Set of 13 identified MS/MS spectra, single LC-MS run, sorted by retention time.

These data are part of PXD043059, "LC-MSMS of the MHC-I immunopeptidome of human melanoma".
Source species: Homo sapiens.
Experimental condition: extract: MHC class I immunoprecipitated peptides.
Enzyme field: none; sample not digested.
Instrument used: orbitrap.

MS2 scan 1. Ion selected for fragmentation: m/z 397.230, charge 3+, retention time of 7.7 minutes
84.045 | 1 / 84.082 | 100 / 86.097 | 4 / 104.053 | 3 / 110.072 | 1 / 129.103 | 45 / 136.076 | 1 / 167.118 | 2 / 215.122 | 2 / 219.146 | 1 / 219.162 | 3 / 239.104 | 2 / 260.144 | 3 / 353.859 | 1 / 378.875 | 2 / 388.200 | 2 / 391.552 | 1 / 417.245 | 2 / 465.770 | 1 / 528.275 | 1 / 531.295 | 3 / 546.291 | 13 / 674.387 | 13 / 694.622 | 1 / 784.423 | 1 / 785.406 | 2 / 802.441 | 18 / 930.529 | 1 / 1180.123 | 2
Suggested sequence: KMKQKEREL
Chance of being right: 99%
Modified residues: none
Fragment assignments:
417.245: y3
546.291: y4
674.387: y5
802.441: y6
930.529: y7
465.770: y7++
531.295: y8++
260.144: b2
528.275: y4-H2O
784.423: y6-H2O
785.406: y6-NH3
391.552: parent-NH3+++
388.200: int. MKQ
84.045: E-H2O immonium
84.082: K-NH3 immonium
86.097: L/I immonium
104.053: M immonium

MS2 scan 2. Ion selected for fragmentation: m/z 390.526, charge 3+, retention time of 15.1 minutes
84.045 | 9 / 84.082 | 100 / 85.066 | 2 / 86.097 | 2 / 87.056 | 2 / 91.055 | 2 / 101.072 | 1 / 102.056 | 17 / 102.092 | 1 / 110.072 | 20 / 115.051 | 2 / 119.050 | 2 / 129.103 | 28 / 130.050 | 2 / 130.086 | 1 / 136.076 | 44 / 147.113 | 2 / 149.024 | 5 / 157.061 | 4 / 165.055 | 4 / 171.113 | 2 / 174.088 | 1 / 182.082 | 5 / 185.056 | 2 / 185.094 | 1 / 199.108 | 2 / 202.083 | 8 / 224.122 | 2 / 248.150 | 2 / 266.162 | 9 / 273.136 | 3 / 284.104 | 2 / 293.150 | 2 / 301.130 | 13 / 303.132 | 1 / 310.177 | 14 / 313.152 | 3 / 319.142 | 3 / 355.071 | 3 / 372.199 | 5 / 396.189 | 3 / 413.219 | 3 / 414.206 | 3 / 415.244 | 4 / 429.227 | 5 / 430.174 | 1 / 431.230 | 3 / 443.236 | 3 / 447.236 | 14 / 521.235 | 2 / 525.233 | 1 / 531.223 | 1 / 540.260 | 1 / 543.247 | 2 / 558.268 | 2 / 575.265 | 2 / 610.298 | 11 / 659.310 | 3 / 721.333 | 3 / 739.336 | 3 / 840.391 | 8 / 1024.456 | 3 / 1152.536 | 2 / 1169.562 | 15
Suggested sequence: KSNTEYHKY
Chance of being right: 99%
Modified residues: none
Fragment assignments:
182.082: y1
310.177: y2
447.236: y3
224.122: y3++
610.298: y4
739.336: y5
840.391: y6
521.235: y8++
431.230: b4
293.150: y2-NH3
429.227: y3-H2O
721.333: y5-H2O
199.108: b2-NH3
313.152: b3-NH3
413.219: b4-H2O
414.206: b4-NH3
543.247: b5-NH3
1169.562: parent
303.132: int. SNT
430.174: int. EYH
531.223: int. TEYH
558.268: int. EYHK
84.045: E-H2O immonium
84.082: K-NH3 immonium
87.056: N immonium
102.056: E immonium
110.072: H immonium
136.076: Y immonium

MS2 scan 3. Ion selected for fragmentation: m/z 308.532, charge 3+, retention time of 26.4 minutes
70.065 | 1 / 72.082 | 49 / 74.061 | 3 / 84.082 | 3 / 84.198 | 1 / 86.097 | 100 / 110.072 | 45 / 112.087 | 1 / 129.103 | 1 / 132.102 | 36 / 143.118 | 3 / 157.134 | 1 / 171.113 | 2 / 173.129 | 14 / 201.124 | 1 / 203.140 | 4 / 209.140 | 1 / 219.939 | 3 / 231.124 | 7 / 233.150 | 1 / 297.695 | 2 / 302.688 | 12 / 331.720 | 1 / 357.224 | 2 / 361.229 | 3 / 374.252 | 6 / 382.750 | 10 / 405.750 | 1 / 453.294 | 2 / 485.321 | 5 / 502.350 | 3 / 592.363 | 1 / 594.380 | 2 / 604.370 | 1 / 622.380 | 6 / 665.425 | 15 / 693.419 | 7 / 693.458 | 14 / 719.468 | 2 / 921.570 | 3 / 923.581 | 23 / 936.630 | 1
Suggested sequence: SIRKHVAL
Chance of being right: 99%
Modified residues: none
Fragment assignments:
132.102: y1
203.140: y2
201.124: b2
357.224: b3
485.321: b4
622.380: b5
361.229: b6++
604.370: b5-H2O
302.688: b5-H2O++
173.129: a2
923.581: parent
143.118: int. VA-CO
171.113: int. VA
72.082: V immonium
84.082: K-NH3 immonium
86.097: L/I immonium
110.072: H immonium
112.087: R-NH3 immonium

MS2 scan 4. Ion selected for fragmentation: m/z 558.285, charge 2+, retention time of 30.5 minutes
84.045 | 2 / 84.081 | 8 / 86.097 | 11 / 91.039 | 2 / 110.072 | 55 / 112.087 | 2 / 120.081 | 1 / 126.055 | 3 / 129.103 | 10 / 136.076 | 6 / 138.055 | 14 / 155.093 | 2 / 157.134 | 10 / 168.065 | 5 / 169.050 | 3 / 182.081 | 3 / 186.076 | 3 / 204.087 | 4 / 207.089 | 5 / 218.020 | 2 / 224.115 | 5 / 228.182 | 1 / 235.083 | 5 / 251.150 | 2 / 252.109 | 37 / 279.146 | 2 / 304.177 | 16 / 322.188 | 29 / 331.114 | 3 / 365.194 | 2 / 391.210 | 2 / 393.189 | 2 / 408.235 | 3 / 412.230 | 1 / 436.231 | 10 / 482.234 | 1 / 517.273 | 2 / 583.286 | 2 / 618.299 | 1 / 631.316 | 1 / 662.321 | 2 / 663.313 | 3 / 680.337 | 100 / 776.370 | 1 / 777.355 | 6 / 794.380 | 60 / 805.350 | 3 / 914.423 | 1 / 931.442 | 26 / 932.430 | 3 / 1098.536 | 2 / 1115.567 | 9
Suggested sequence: AIHNPTGRSY
Chance of being right: 99%
Modified residues: none
Fragment assignments:
182.081: y1
482.234: y4
583.286: y5
680.337: y6
794.380: y7
931.442: y8
322.188: b3
436.231: b4
662.321: y6-H2O
663.313: y6-NH3
776.370: y7-H2O
777.355: y7-NH3
304.177: b3-H2O
157.134: a2
408.235: a4
1115.567: parent
224.115: int. HN-CO
251.150: int. IH
252.109: int. HN
365.194: int. IHN
412.230: int. PTGR
86.097: L/I immonium
110.072: H immonium
112.087: R-NH3 immonium
136.076: Y immonium

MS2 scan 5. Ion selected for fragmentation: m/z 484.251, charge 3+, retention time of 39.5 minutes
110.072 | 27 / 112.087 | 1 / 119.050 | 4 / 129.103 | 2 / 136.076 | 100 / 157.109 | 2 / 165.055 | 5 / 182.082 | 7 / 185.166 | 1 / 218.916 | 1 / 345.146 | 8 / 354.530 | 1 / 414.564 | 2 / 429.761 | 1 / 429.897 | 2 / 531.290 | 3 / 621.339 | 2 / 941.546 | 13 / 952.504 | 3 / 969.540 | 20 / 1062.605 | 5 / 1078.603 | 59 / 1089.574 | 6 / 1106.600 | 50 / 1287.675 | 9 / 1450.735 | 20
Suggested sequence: RWIRTQQHYY
Chance of being right: 90%
Modified residues: none
Fragment assignments:
182.082: y1
345.146: y2
969.540: b7
1106.600: b8
952.504: b7-NH3
1089.574: b8-NH3
941.546: a7
1078.603: a8
1450.735: parent
110.072: H immonium
112.087: R-NH3 immonium
136.076: Y immonium

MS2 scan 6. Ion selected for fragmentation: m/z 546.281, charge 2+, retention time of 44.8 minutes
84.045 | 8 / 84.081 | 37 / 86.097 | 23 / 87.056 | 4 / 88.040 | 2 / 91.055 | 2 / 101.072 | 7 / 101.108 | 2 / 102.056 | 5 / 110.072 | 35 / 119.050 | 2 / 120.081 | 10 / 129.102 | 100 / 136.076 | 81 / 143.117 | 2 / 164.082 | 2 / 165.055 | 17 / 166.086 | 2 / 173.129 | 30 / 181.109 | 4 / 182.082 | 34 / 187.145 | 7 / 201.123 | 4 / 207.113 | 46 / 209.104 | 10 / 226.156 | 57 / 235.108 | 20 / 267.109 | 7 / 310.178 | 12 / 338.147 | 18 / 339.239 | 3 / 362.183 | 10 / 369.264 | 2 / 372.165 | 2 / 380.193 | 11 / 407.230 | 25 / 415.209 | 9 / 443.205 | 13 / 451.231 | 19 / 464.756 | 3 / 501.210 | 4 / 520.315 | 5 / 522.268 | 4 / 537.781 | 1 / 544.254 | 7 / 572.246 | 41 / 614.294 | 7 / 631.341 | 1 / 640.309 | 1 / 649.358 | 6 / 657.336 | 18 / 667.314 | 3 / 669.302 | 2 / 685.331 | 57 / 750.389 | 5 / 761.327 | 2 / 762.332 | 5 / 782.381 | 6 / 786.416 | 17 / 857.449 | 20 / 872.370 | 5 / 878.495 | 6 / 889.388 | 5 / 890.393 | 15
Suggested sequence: AYAHELPKY
Chance of being right: 99%
Modified residues: none
Fragment assignments:
182.082: y1
310.178: y2
407.230: y3
520.315: y4
649.358: y5
786.416: y6
857.449: y7
235.108: b2
443.205: b4
572.246: b5
685.331: b6
782.381: b7
631.341: y5-H2O
667.314: b6-H2O
207.113: a2
415.209: a4
544.254: a5
657.336: a6
181.109: int. AH-CO
209.104: int. AH
226.156: int. PK
267.109: int. HE
338.147: int. AHE
339.239: int. LPK
362.183: int. HEL-H2O
372.165: int. YAH
380.193: int. HEL
451.231: int. AHEL
501.210: int. YAHE
84.045: E-H2O immonium
84.081: K-NH3 immonium
86.097: L/I immonium
101.108: K immonium
102.056: E immonium
110.072: H immonium
136.076: Y immonium

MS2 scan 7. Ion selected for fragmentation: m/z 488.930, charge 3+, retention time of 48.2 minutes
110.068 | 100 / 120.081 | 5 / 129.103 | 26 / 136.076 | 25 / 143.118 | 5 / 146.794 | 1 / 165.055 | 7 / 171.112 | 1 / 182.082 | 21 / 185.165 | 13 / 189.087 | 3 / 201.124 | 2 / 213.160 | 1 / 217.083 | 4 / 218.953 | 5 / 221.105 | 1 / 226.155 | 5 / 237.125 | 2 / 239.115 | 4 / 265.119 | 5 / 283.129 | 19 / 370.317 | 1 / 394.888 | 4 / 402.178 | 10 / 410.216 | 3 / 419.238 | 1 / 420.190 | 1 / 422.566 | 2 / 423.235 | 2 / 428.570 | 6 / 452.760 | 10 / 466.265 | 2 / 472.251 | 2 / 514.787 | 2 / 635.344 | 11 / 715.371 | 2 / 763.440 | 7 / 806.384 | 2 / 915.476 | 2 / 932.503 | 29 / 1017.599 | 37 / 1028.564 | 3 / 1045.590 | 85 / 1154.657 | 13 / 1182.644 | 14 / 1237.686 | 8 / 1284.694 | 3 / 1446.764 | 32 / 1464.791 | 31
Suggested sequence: RQRYGASLLHTY
Chance of being right: 90%
Modified residues: none
Fragment assignments:
182.082: y1
283.129: y2
420.190: y3
410.216: b7++
932.503: b8
1045.590: b9
1182.644: b10
265.119: y2-H2O
402.178: y3-H2O
715.371: b6-NH3
915.476: b8-NH3
1028.564: b9-NH3
514.787: b9-NH3++
1017.599: a9
1154.657: a10
201.124: int. SL
221.105: int. HT-H2O
239.115: int. HT
136.076: Y immonium

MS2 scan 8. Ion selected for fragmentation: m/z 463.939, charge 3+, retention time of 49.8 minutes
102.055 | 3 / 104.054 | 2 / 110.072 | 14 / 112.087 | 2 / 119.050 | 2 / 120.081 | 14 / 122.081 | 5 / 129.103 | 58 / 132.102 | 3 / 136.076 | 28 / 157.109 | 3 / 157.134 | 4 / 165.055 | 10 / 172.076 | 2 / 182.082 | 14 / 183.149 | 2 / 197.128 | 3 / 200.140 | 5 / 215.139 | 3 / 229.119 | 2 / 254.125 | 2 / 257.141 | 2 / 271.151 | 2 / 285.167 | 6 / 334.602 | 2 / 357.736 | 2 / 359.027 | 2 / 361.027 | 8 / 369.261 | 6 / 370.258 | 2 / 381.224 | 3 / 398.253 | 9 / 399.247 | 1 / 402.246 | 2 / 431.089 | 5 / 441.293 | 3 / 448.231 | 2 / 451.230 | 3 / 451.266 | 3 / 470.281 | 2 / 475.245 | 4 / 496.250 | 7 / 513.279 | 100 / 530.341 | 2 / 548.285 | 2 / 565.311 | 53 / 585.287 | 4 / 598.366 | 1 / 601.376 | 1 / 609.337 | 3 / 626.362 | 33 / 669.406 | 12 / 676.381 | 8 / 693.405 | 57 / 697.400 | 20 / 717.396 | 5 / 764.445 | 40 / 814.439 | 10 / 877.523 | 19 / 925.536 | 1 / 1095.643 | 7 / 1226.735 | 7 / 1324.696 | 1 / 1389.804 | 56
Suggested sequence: RQLDLAKNRLY
Chance of being right: 99%
Modified residues: none
Fragment assignments:
182.082: y1
451.266: y3
565.311: y4
693.405: y5
764.445: y6
877.523: y7
285.167: b2
398.253: b3
513.279: b4
257.141: b4++
626.362: b5
697.400: b6
1095.643: b9
548.285: y4-NH3
676.381: y5-NH3
381.224: b3-NH3
496.250: b4-NH3
609.337: b5-NH3
370.258: a3
598.366: a5
669.406: a6
1389.804: parent
200.140: int. AK
229.119: int. LD
271.151: int. NR
399.247: int. KNR
470.281: int. AKNR
112.087: R-NH3 immonium
136.076: Y immonium

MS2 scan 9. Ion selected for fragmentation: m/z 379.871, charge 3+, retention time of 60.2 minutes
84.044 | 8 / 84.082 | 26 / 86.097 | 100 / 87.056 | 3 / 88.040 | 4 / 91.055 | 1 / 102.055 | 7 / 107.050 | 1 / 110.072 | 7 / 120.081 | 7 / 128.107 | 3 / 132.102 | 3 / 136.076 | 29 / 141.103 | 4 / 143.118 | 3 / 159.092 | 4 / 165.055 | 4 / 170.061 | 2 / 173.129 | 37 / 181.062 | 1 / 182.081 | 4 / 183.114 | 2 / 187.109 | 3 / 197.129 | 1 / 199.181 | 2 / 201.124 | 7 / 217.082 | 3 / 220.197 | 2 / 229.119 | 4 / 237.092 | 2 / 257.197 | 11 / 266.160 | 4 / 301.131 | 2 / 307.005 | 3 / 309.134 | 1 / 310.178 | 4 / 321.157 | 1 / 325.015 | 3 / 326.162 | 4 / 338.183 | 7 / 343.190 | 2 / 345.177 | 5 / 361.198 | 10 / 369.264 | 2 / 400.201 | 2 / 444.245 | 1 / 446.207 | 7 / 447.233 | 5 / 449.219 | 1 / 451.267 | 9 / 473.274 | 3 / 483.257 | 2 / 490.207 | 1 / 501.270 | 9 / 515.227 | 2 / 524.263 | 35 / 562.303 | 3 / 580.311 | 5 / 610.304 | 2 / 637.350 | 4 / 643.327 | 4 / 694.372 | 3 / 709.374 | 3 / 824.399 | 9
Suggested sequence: SIIDVYHKY
Chance of being right: 99%
Modified residues: none
Fragment assignments:
182.081: y1
310.178: y2
447.233: y3
610.304: y4
709.374: y5
824.399: y6
201.124: b2
183.114: b2-H2O
173.129: a2
229.119: int. ID
301.131: int. YH
400.201: int. VYH
515.227: int. DVYH
84.082: K-NH3 immonium
86.097: L/I immonium
88.040: D immonium
110.072: H immonium
136.076: Y immonium

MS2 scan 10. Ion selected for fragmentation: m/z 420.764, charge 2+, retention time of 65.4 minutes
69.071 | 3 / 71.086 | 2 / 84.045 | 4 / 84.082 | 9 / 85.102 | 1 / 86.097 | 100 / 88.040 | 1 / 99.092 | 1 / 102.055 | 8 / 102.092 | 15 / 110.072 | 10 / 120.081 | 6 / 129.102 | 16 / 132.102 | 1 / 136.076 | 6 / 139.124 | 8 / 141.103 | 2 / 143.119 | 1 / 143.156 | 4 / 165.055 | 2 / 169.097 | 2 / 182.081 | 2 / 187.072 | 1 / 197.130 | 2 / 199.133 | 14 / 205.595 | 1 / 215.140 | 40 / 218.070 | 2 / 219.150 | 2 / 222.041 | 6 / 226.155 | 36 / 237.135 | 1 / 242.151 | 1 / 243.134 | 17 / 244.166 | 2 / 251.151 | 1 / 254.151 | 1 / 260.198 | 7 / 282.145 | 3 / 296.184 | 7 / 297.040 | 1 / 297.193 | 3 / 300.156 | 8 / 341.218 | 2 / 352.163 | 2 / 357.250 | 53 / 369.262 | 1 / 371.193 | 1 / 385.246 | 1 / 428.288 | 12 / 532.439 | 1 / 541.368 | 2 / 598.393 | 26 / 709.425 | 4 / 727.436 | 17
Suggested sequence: IEGLAPKL
Chance of being right: 98%
Modified residues: none
Fragment assignments:
132.102: y1
260.198: y2
357.250: y3
428.288: y4
541.368: y5
598.393: y6
727.436: y7
243.134: b2
300.156: b3
709.425: b7
282.145: b3-H2O
215.140: a2
141.103: int. AP-CO
169.097: int. AP
187.072: int. EG
226.155: int. PK
242.151: int. GLA
297.193: int. APK
371.193: int. EGLA
84.045: E-H2O immonium
84.082: K-NH3 immonium
86.097: L/I immonium
102.055: E immonium

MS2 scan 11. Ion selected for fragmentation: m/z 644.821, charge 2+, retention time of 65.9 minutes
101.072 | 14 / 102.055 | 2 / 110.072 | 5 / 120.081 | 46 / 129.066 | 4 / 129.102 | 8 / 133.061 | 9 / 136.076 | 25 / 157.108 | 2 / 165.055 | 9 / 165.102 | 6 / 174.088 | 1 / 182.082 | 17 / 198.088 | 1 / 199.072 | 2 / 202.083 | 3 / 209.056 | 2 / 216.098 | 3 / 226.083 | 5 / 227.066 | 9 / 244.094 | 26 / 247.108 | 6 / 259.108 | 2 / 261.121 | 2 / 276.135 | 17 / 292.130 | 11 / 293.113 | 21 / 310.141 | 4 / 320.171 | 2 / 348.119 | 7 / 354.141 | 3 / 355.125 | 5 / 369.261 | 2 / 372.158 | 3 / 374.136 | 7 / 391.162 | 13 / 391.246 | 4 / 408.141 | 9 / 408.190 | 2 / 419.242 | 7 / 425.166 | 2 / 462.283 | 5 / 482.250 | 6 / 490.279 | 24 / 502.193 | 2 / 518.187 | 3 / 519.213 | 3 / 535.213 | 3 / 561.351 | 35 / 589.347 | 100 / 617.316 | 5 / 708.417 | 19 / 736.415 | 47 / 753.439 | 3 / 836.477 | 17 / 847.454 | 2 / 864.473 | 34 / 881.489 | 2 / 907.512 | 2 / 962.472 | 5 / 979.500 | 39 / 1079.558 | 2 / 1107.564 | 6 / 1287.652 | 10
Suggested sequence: RYVAVFQDQY
Chance of being right: 99%
Modified residues: none
Fragment assignments:
182.082: y1
310.141: y2
425.166: y3
320.171: b2
419.242: b3
490.279: b4
589.347: b5
736.415: b6
864.473: b7
979.500: b8
1107.564: b9
292.130: y2-H2O
293.113: y2-NH3
408.141: y3-NH3
535.213: y4-H2O
847.454: b7-NH3
962.472: b8-NH3
391.246: a3
462.283: a4
561.351: a5
708.417: a6
836.477: a7
1079.558: a9
216.098: int. QD-CO
244.094: int. QD
276.135: int. FQ
391.162: int. FQD
101.072: Q immonium
120.081: F immonium
136.076: Y immonium

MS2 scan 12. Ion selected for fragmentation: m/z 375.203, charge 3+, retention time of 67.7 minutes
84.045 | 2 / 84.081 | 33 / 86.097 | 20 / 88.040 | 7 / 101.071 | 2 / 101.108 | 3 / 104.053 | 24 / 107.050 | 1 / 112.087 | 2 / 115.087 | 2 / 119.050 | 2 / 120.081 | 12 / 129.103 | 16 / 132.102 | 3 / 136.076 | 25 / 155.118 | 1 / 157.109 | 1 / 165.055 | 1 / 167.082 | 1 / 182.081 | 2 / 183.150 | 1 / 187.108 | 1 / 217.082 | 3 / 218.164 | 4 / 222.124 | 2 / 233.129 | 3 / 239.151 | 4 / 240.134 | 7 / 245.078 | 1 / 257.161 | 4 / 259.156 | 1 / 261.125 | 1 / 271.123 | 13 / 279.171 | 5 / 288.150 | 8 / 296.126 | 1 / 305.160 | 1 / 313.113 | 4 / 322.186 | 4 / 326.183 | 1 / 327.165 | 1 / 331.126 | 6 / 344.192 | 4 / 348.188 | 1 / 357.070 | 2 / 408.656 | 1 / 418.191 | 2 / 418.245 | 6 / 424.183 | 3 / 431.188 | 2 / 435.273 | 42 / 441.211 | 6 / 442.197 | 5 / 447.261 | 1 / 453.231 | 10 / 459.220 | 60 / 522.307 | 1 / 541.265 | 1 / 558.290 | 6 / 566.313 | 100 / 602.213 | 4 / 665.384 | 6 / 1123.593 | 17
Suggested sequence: KQSDVMRFL
Chance of being right: 99%
Modified residues: none
Fragment assignments:
132.102: y1
279.171: y2
435.273: y3
566.313: y4
665.384: y5
257.161: b2
344.192: b3
459.220: b4
558.290: b5
418.245: y3-NH3
239.151: b2-H2O
240.134: b2-NH3
326.183: b3-H2O
327.165: b3-NH3
441.211: b4-H2O
442.197: b4-NH3
541.265: b5-NH3
101.108: a1
1123.593: parent
288.150: int. MR
313.113: int. QSD-H2O
331.126: int. QSD
84.045: Q-NH3 immonium
84.081: K-NH3 immonium
86.097: L/I immonium
88.040: D immonium
101.071: Q immonium
104.053: M immonium
112.087: R-NH3 immonium
120.081: F immonium

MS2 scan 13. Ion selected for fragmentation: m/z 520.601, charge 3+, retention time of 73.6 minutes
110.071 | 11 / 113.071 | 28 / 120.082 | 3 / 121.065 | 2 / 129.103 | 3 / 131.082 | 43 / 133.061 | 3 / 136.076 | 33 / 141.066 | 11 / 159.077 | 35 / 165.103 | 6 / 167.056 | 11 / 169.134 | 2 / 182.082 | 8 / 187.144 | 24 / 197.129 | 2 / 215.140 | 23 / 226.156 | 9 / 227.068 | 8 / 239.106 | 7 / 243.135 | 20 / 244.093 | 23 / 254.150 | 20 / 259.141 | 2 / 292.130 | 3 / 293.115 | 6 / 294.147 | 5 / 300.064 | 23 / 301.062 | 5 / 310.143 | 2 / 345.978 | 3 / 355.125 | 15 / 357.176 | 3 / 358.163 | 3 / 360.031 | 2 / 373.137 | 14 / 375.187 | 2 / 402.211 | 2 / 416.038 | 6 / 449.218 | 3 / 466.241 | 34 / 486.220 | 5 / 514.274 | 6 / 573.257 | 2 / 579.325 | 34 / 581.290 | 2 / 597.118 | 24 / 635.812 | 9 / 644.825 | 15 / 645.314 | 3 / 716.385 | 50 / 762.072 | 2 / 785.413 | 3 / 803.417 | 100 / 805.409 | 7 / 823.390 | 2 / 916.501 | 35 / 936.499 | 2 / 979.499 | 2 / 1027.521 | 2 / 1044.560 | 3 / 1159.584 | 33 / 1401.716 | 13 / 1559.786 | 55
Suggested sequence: GTLEDQLSHLRQY
Chance of being right: 99%
Modified residues: none
Fragment assignments:
182.082: y1
310.143: y2
466.241: y3
579.325: y4
716.385: y5
803.417: y6
402.211: y6++
916.501: y7
1044.560: y8
1159.584: y9
644.825: y10++
1401.716: y11
159.077: b2
292.130: y2-H2O
293.115: y2-NH3
449.218: y3-NH3
785.413: y6-H2O
514.274: y8-NH3++
635.812: y10-H2O++
141.066: b2-H2O
254.150: b3-H2O
131.082: a2
1559.786: parent
187.144: int. TL-CO
197.129: int. TL-H2O
215.140: int. TL
243.135: int. LE
244.093: int. DQ
355.125: int. EDQ-H2O
357.176: int. DQL
358.163: int. LED
373.137: int. EDQ
486.220: int. LEDQ
110.071: H immonium
136.076: Y immonium